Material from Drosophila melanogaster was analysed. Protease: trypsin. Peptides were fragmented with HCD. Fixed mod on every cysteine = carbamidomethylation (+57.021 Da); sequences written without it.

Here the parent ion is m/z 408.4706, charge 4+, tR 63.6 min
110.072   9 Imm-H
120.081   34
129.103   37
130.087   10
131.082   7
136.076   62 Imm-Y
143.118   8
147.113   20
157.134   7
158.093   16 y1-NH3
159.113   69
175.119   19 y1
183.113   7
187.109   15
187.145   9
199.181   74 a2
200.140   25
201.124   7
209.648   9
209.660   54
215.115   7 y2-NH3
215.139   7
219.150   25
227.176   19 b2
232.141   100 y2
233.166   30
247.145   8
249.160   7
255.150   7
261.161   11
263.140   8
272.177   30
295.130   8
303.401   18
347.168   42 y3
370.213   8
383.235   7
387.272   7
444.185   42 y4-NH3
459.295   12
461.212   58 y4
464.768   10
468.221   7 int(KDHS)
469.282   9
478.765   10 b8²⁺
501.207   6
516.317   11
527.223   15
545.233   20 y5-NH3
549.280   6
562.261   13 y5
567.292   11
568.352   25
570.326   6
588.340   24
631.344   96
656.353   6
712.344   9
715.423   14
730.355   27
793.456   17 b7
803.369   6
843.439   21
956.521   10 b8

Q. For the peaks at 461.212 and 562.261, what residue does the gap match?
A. Peak-to-peak difference 101.049; matches threonine (T), residue mass 101.048.

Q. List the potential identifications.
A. LIKDHSVYLTNDGR
Match probability: 0.99

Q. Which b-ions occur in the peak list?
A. b2, b7 and b8.

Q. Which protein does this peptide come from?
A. Aspartate aminotransferase (Got2-RA, H5V866), residues 396 to 409; it is shared, with other genes numbering 1.

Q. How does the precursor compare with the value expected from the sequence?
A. Error in ppm: +3.6 (calculated m/z 408.4691).